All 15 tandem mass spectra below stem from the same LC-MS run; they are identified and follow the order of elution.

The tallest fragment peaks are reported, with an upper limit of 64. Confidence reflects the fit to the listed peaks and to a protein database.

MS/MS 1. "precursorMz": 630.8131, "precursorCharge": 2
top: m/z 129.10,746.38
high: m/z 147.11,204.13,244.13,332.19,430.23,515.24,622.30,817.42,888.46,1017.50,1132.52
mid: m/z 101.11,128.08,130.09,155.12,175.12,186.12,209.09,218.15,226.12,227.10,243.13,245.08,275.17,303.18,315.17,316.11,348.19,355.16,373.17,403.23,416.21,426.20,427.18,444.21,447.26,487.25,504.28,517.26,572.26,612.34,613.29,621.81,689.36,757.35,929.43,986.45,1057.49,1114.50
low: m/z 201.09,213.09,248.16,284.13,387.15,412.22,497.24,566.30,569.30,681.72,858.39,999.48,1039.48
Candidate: KDEAAGGGATAGAGK
Posterior probability: 0.99
Not ruled out: n/a
Assigned peaks:
| m/z | ion |
|---|---|
| 147.11 | y1 |
| 204.13 | y2 |
| 275.17 | y3 |
| 332.19 | y4 |
| 403.23 | y5 |
| 504.28 | y6 |
| 689.36 | y9 |
| 746.38 | y10 |
| 817.42 | y11 |
| 888.46 | y12 |
| 1017.50 | y13 |
| 1132.52 | y14 |
| 244.13 | b2 |
| 373.17 | b3 |
| 444.21 | b4 |
| 515.24 | b5 |
| 572.26 | b6 |
| 757.35 | b9 |
| 858.39 | b10 |
| 929.43 | b11 |
| 986.45 | b12 |
| 1057.49 | b13 |
| 1114.50 | b14 |
| 129.10 | y1-H2O |
| 130.09 | y1-NH3 |
| 186.12 | y2-H2O |
| 315.17 | y4-NH3 |
| 487.25 | y6-NH3 |
| 999.48 | y13-H2O |
| 226.12 | b2-H2O |
| 227.10 | b2-NH3 |
| 355.16 | b3-H2O |
| 426.20 | b4-H2O |
| 427.18 | b4-NH3 |
| 497.24 | b5-H2O |
| 1039.48 | b13-H2O |
| 101.11 | a1 |
| 416.21 | a4 |
| 621.81 | precursor-H2O++ |
| 622.30 | precursor-NH3++ |
| 201.09 | EA internal |
| 245.08 | DE internal |
| 316.11 | DEA internal |
| 387.15 | DEAA internal |

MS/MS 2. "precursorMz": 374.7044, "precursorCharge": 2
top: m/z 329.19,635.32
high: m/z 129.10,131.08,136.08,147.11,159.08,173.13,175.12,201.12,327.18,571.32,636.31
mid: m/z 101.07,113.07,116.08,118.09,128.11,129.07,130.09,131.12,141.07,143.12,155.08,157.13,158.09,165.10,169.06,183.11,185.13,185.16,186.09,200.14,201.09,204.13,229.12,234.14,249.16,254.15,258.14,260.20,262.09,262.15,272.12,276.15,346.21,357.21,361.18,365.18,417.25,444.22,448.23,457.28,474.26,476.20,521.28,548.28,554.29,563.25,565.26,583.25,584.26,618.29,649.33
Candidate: VTMAAAGK
Posterior probability: 0.99
Not ruled out: n/a
Assigned peaks:
| m/z | ion |
|---|---|
| 147.11 | y1 |
| 204.13 | y2 |
| 346.21 | y4 |
| 417.25 | y5 |
| 548.28 | y6 |
| 649.33 | y7 |
| 201.12 | b2 |
| 129.10 | y1-H2O |
| 130.09 | y1-NH3 |
| 258.14 | y3-NH3 |
| 183.11 | b2-H2O |
| 173.13 | a2 |

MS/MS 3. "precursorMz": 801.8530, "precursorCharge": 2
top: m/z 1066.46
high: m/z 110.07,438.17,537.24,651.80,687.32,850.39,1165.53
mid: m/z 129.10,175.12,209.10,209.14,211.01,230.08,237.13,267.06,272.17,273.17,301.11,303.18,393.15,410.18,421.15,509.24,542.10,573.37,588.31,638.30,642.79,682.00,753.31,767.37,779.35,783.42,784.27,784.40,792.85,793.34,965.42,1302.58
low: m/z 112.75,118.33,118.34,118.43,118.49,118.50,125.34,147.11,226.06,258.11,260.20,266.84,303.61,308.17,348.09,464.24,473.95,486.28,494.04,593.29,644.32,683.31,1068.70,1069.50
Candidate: NDAHVTDAGEETTSR
Posterior probability: 0.99
Not ruled out: n/a
Assigned peaks:
| m/z | ion |
|---|---|
| 175.12 | y1 |
| 464.24 | y4 |
| 593.29 | y5 |
| 779.35 | y7 |
| 850.39 | y8 |
| 965.42 | y9 |
| 1066.46 | y10 |
| 1165.53 | y11 |
| 1302.58 | y12 |
| 651.80 | y12++ |
| 687.32 | y13++ |
| 230.08 | b2 |
| 301.11 | b3 |
| 438.17 | b4 |
| 537.24 | b5 |
| 753.31 | b7 |
| 642.79 | y12-H2O++ |
| 421.15 | b4-NH3 |
| 410.18 | a4 |
| 509.24 | a5 |
| 792.85 | precursor-H2O++ |
| 793.34 | precursor-NH3++ |
| 209.10 | AH internal |
| 209.14 | HV-CO internal |
| 237.13 | HV internal |
| 258.11 | AGE internal |
| 308.17 | AHV internal |
| 110.07 | immonium H |

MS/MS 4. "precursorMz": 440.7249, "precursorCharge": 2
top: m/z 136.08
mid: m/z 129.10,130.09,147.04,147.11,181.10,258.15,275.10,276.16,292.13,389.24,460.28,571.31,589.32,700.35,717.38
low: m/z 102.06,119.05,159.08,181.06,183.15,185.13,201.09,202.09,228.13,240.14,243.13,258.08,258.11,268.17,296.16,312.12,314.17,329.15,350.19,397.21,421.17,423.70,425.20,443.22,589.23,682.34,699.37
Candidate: YQEALEK
Posterior probability: 0.98
Not ruled out: n/a
Assigned peaks:
| m/z | ion |
|---|---|
| 147.11 | y1 |
| 276.16 | y2 |
| 389.24 | y3 |
| 460.28 | y4 |
| 589.32 | y5 |
| 717.38 | y6 |
| 292.13 | b2 |
| 421.17 | b3 |
| 129.10 | y1-H2O |
| 130.09 | y1-NH3 |
| 258.15 | y2-H2O |
| 571.31 | y5-H2O |
| 699.37 | y6-H2O |
| 700.35 | y6-NH3 |
| 350.19 | y6-H2O++ |
| 275.10 | b2-NH3 |
| 185.13 | AL internal |
| 201.09 | EA internal |
| 243.13 | LE internal |
| 258.11 | QE internal |
| 296.16 | EAL-H2O internal |
| 314.17 | EAL internal |
| 329.15 | QEA internal |
| 443.22 | EALE internal |
| 102.06 | immonium E |
| 136.08 | immonium Y |

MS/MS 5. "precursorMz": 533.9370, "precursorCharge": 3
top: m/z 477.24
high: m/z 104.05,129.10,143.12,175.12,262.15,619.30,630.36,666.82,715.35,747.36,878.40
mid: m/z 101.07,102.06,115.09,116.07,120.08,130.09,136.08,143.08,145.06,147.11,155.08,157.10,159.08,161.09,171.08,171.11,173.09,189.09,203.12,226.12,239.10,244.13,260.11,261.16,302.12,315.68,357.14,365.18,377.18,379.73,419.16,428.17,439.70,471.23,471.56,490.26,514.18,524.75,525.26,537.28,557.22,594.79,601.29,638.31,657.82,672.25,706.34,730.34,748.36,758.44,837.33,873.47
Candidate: VAPGSDAEDKPSSALR
Posterior probability: 0.99
Not ruled out: n/a
Assigned peaks:
| m/z | ion |
|---|---|
| 175.12 | y1 |
| 630.36 | y6 |
| 315.68 | y6++ |
| 758.44 | y7 |
| 379.73 | y7++ |
| 537.28 | y10++ |
| 594.79 | y11++ |
| 638.31 | y12++ |
| 666.82 | y13++ |
| 715.35 | y14++ |
| 477.24 | y14+++ |
| 171.11 | b2 |
| 657.82 | y13-H2O++ |
| 706.34 | y14-H2O++ |
| 143.12 | a2 |
| 226.12 | APG internal |
| 357.14 | PGSD internal |
| 428.17 | PGSDA internal |
| 557.22 | PGSDAE internal |
| 102.06 | immonium E |

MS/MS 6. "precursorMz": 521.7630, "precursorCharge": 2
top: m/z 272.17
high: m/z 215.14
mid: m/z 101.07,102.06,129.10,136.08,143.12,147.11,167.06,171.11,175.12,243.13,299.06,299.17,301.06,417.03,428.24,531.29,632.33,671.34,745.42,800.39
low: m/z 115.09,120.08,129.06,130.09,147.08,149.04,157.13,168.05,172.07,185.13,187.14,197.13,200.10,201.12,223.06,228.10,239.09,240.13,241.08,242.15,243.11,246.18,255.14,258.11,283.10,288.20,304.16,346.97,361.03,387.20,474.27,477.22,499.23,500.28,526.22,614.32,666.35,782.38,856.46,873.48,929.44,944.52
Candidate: LEEGNLDPR
Posterior probability: 0.99
Not ruled out: n/a
Assigned peaks:
| m/z | ion |
|---|---|
| 175.12 | y1 |
| 272.17 | y2 |
| 387.20 | y3 |
| 500.28 | y4 |
| 614.32 | y5 |
| 671.34 | y6 |
| 800.39 | y7 |
| 929.44 | y8 |
| 243.13 | b2 |
| 255.14 | y2-NH3 |
| 782.38 | y7-H2O |
| 526.22 | b5-NH3 |
| 215.14 | a2 |
| 172.07 | GN internal |
| 102.06 | immonium E |

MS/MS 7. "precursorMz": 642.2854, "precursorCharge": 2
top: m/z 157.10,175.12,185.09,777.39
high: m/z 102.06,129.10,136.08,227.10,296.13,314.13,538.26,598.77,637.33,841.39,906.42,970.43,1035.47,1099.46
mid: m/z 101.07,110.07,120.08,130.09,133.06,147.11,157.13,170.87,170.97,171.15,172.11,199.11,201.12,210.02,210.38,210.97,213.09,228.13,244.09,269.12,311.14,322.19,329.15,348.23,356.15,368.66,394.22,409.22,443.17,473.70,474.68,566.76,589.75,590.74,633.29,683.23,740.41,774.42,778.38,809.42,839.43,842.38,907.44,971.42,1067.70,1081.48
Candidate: SPEEGM[Oxidation]VESFR
Posterior probability: 0.99
Not ruled out: n/a
Assigned peaks:
| m/z | ion |
|---|---|
| 175.12 | y1 |
| 322.19 | y2 |
| 409.22 | y3 |
| 538.26 | y4 |
| 637.33 | y5 |
| 841.39 | y7 |
| 970.43 | y8 |
| 1099.46 | y9 |
| 598.77 | y10++ |
| 185.09 | b2 |
| 314.13 | b3 |
| 443.17 | b4 |
| 777.39 | y7-CH4SO |
| 1035.47 | y9-CH4SO |
| 566.76 | y10-CH4SO++ |
| 589.75 | y10-H2O++ |
| 296.13 | b3-H2O |
| 157.10 | a2 |
| 199.11 | PE-CO internal |
| 227.10 | PE internal |
| 356.15 | PEE internal |
| 102.06 | immonium E |
| 120.08 | immonium F |

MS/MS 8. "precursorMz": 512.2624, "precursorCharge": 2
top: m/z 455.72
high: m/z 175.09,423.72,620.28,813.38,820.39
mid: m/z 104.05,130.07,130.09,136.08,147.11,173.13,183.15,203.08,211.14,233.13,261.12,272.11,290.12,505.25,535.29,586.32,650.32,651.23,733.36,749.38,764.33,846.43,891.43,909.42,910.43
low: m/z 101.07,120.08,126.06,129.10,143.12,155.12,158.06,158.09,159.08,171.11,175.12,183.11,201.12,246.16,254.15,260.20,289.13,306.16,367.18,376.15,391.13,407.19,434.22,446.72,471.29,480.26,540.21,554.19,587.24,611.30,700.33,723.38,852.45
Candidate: IPYDM[Oxidation]QIK
Posterior probability: 0.99
Not ruled out: n/a
Assigned peaks:
| m/z | ion |
|---|---|
| 147.11 | y1 |
| 260.20 | y2 |
| 535.29 | y4 |
| 650.32 | y5 |
| 813.38 | y6 |
| 407.19 | y6++ |
| 910.43 | y7 |
| 455.72 | y7++ |
| 211.14 | b2 |
| 764.33 | b6 |
| 129.10 | y1-H2O |
| 130.09 | y1-NH3 |
| 471.29 | y4-CH4SO |
| 586.32 | y5-CH4SO |
| 749.38 | y6-CH4SO |
| 846.43 | y7-CH4SO |
| 423.72 | y7-CH4SO++ |
| 446.72 | y7-H2O++ |
| 700.33 | b6-CH4SO |
| 183.15 | a2 |
| 480.26 | precursor-CH4SO++ |
| 233.13 | PY-CO internal |
| 261.12 | PY internal |
| 376.15 | PYD internal |
| 391.13 | DM[Oxidation]Q internal |
| 554.19 | YDM[Oxidation]Q internal |
| 101.07 | immonium Q |
| 104.05 | immonium M |
| 136.08 | immonium Y |
Likely co-fragmented peptide: MASIDAQMR (2+), giving y1 175.12, b2 203.08, b3 290.12, y2 306.16, y3 434.22, y4 505.25, y5 620.28, y6 733.36, y7 820.39, y8 891.43

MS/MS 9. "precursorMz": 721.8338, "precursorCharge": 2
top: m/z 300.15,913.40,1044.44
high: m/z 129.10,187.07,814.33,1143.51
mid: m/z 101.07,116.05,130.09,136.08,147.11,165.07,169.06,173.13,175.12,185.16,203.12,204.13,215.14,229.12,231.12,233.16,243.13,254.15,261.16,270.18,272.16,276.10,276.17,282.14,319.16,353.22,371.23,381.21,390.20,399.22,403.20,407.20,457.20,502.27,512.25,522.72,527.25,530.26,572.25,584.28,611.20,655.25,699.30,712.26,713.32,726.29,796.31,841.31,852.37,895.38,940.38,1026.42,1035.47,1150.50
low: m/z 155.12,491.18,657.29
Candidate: EGLVMVDDGHADGK
Posterior probability: 0.99
Not ruled out: n/a
Assigned peaks:
| m/z | ion |
|---|---|
| 147.11 | y1 |
| 204.13 | y2 |
| 319.16 | y3 |
| 390.20 | y4 |
| 527.25 | y5 |
| 584.28 | y6 |
| 699.30 | y7 |
| 814.33 | y8 |
| 913.40 | y9 |
| 457.20 | y9++ |
| 1044.44 | y10 |
| 522.72 | y10++ |
| 1143.51 | y11 |
| 572.25 | y11++ |
| 187.07 | b2 |
| 300.15 | b3 |
| 399.22 | b4 |
| 530.26 | b5 |
| 129.10 | y1-H2O |
| 130.09 | y1-NH3 |
| 796.31 | y8-H2O |
| 1026.42 | y10-H2O |
| 169.06 | b2-H2O |
| 282.14 | b3-H2O |
| 381.21 | b4-H2O |
| 512.25 | b5-H2O |
| 272.16 | a3 |
| 371.23 | a4 |
| 502.27 | a5 |
| 713.32 | precursor-NH3++ |
| 203.12 | VM-CO internal |
| 231.12 | VM internal |
| 270.18 | GLV internal |

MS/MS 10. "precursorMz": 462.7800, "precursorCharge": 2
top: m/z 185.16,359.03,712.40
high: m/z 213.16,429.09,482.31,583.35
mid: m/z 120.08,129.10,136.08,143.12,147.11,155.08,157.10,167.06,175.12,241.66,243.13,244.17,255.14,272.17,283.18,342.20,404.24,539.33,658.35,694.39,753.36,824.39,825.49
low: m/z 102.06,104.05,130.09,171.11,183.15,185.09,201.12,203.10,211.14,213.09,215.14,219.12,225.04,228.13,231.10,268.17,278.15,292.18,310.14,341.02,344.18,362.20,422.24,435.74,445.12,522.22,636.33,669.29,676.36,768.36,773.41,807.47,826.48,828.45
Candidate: VLETPIPR
Posterior probability: 0.99
Not ruled out: n/a
Assigned peaks:
| m/z | ion |
|---|---|
| 175.12 | y1 |
| 272.17 | y2 |
| 482.31 | y4 |
| 241.66 | y4++ |
| 583.35 | y5 |
| 292.18 | y5++ |
| 712.40 | y6 |
| 825.49 | y7 |
| 213.16 | b2 |
| 342.20 | b3 |
| 255.14 | y2-NH3 |
| 283.18 | y5-H2O++ |
| 694.39 | y6-H2O |
| 807.47 | y7-H2O |
| 404.24 | y7-H2O++ |
| 185.16 | a2 |
| 183.15 | PI-CO internal |
| 203.10 | ET-CO internal |
| 211.14 | PI internal |
| 213.09 | ET-H2O internal |
| 215.14 | LE-CO internal |
| 231.10 | ET internal |
| 243.13 | LE internal |
| 344.18 | LET internal |
| 102.06 | immonium E |

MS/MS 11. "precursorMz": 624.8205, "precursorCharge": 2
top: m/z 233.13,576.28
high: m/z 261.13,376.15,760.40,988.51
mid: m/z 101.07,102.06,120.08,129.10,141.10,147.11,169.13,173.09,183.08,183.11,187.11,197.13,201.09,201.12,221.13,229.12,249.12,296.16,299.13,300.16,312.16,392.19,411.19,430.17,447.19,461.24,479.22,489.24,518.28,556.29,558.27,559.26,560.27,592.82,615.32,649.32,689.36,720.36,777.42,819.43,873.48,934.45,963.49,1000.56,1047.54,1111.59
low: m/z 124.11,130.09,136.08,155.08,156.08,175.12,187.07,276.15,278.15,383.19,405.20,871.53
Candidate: M[Oxidation]IDIALPSNMK
Posterior probability: 0.99
Not ruled out: n/a
Assigned peaks:
| m/z | ion |
|---|---|
| 147.11 | y1 |
| 278.15 | y2 |
| 392.19 | y3 |
| 479.22 | y4 |
| 576.28 | y5 |
| 689.36 | y6 |
| 760.40 | y7 |
| 873.48 | y8 |
| 988.51 | y9 |
| 261.13 | b2 |
| 376.15 | b3 |
| 489.24 | b4 |
| 560.27 | b5 |
| 129.10 | y1-H2O |
| 130.09 | y1-NH3 |
| 558.27 | y5-H2O |
| 559.26 | y5-NH3 |
| 197.13 | b2-CH4SO |
| 312.16 | b3-CH4SO |
| 233.13 | a2 |
| 461.24 | a4 |
| 592.82 | precursor-CH4SO++ |
| 201.12 | ID-CO internal |
| 229.12 | ID internal |
| 299.13 | PSN internal |
| 300.16 | DIA internal |
| 430.17 | PSNM internal |

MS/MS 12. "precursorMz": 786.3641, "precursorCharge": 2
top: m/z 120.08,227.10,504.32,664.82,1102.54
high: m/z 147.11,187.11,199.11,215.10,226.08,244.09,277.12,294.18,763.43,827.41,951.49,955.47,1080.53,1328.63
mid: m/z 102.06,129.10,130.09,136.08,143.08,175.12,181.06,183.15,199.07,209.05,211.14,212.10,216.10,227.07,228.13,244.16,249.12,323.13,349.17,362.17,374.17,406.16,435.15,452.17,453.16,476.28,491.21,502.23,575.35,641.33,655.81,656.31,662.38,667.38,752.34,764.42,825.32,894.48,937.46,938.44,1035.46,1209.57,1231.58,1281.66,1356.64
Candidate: ENPEFQC[Carbamidomethyl]YPIFK
Posterior probability: 0.99
Not ruled out: n/a
Assigned peaks:
| m/z | ion |
|---|---|
| 147.11 | y1 |
| 294.18 | y2 |
| 504.32 | y4 |
| 667.38 | y5 |
| 827.41 | y6 |
| 955.47 | y7 |
| 1102.54 | y8 |
| 1231.58 | y9 |
| 1328.63 | y10 |
| 664.82 | y10++ |
| 244.09 | b2 |
| 129.10 | y1-H2O |
| 130.09 | y1-NH3 |
| 938.44 | y7-NH3 |
| 655.81 | y10-H2O++ |
| 656.31 | y10-NH3++ |
| 226.08 | b2-H2O |
| 227.07 | b2-NH3 |
| 323.13 | b3-H2O |
| 452.17 | b4-H2O |
| 453.16 | b4-NH3 |
| 102.06 | a1 |
| 216.10 | a2 |
| 183.15 | PI-CO internal |
| 199.11 | PE-CO internal |
| 211.14 | PI internal |
| 212.10 | NP internal |
| 227.10 | PE internal |
| 249.12 | EF-CO internal |
| 277.12 | EF internal |
| 374.17 | PEF internal |
| 502.23 | PEFQ internal |
| 825.32 | PEFQC[Carbamidomethyl]Y internal |
| 120.08 | immonium F |
| 136.08 | immonium Y |

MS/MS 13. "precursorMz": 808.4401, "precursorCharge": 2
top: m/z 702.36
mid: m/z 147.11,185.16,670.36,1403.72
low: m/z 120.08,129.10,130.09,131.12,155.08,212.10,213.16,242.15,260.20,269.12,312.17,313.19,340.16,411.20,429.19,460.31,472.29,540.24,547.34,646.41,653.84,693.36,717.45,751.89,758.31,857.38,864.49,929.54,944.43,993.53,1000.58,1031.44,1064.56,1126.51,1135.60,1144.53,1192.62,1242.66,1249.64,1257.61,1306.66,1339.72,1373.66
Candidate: LVPGGGAAEM[Oxidation]AVSSILK
Posterior probability: 0.99
Not ruled out: n/a
Assigned peaks:
| m/z | ion |
|---|---|
| 147.11 | y1 |
| 260.20 | y2 |
| 460.31 | y4 |
| 547.34 | y5 |
| 646.41 | y6 |
| 717.45 | y7 |
| 864.49 | y8 |
| 993.53 | y9 |
| 1064.56 | y10 |
| 1135.60 | y11 |
| 1192.62 | y12 |
| 1249.64 | y13 |
| 1306.66 | y14 |
| 653.84 | y14++ |
| 1403.72 | y15 |
| 702.36 | y15++ |
| 751.89 | y16++ |
| 213.16 | b2 |
| 129.10 | y1-H2O |
| 130.09 | y1-NH3 |
| 1242.66 | y14-CH4SO |
| 1339.72 | y15-CH4SO |
| 670.36 | y15-CH4SO++ |
| 693.36 | y15-H2O++ |
| 185.16 | a2 |
| 155.08 | PG internal |
| 212.10 | PGG internal |
| 269.12 | PGGG internal |
| 340.16 | PGGGA internal |
| 411.20 | PGGGAA internal |

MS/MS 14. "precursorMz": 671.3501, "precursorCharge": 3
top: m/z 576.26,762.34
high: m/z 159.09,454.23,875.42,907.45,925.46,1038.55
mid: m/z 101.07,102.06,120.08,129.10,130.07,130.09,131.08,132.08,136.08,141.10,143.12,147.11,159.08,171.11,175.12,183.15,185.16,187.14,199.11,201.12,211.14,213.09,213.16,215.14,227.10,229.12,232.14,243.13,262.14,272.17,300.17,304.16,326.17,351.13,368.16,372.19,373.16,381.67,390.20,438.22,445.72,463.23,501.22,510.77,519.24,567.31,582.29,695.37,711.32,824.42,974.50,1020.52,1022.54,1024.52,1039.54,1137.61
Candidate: IPEVQQETLVIWGEQDK
Posterior probability: 0.99
Not ruled out: n/a
Assigned peaks:
| m/z | ion |
|---|---|
| 147.11 | y1 |
| 262.14 | y2 |
| 390.20 | y3 |
| 519.24 | y4 |
| 576.26 | y5 |
| 762.34 | y6 |
| 381.67 | y6++ |
| 875.42 | y7 |
| 438.22 | y7++ |
| 974.50 | y8 |
| 211.14 | b2 |
| 567.31 | b5 |
| 695.37 | b6 |
| 824.42 | b7 |
| 925.46 | b8 |
| 1038.55 | b9 |
| 1137.61 | b10 |
| 129.10 | y1-H2O |
| 130.09 | y1-NH3 |
| 372.19 | y3-H2O |
| 501.22 | y4-H2O |
| 373.16 | y6-NH3++ |
| 907.45 | b8-H2O |
| 1020.52 | b9-H2O |
| 183.15 | a2 |
| 185.16 | LV-CO internal |
| 187.14 | TL-CO internal |
| 199.11 | PE-CO internal |
| 201.12 | EV-CO internal |
| 213.16 | LV internal |
| 215.14 | TL internal |
| 227.10 | PE internal |
| 229.12 | EV internal |
| 272.17 | IW-CO internal |
| 300.17 | IW internal |
| 326.17 | PEV internal |
| 454.23 | PEVQ internal |
| 582.29 | PEVQQ internal |
| 101.07 | immonium Q |
| 102.06 | immonium E |
| 159.09 | immonium W |

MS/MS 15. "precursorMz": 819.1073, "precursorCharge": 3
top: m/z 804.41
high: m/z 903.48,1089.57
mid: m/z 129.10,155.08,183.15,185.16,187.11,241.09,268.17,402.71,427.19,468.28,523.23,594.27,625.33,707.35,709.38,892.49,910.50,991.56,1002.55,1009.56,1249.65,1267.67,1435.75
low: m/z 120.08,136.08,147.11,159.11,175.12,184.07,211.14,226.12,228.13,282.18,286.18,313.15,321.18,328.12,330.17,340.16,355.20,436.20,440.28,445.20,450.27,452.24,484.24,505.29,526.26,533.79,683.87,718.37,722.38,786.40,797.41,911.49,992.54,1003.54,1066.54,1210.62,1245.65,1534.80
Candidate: GPLSLGGGTGLVGGSGVSVVPIASDSSK
Posterior probability: 0.99
Not ruled out: n/a
Assigned peaks:
| m/z | ion |
|---|---|
| 147.11 | y1 |
| 321.18 | y3 |
| 436.20 | y4 |
| 523.23 | y5 |
| 594.27 | y6 |
| 707.35 | y7 |
| 804.41 | y8 |
| 402.71 | y8++ |
| 903.48 | y9 |
| 452.24 | y9++ |
| 1002.55 | y10 |
| 1089.57 | y11 |
| 155.08 | b2 |
| 268.17 | b3 |
| 355.20 | b4 |
| 468.28 | b5 |
| 797.41 | b10 |
| 910.50 | b11 |
| 1009.56 | b12 |
| 1210.62 | b15 |
| 1267.67 | b16 |
| 129.10 | y1-H2O |
| 786.40 | y8-H2O |
| 450.27 | b5-H2O |
| 722.38 | b9-H2O |
| 892.49 | b11-H2O |
| 991.56 | b12-H2O |
| 1249.65 | b16-H2O |
| 1435.75 | b18-H2O |
| 1534.80 | b19-H2O |
| 440.28 | a5 |
| 159.11 | VS-CO internal |
| 183.15 | PL-CO internal |
| 187.11 | VS internal |
| 211.14 | PL internal |
| 228.13 | LGG internal |
| 282.18 | PIA internal |
| 286.18 | VSV internal |
| 484.24 | PIASD internal |

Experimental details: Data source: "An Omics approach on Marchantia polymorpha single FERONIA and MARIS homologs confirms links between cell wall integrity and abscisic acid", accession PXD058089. The sample was obtained from Marchantia polymorpha. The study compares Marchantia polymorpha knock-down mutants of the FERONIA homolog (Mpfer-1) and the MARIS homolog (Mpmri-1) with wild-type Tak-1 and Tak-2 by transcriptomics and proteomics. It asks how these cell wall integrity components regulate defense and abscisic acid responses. The sample: run type: fraction series; material: thallus with rhizoids; pooled conditions: Tak-1, Tak-2, Mpfer-1, Mpmri-1; extract: strong cation exchange fractionation; fraction: SCX fraction 5. The protease used was trypsin. For these measurements the instrument was Q Exactive Plus and fragmentation was done by HCD.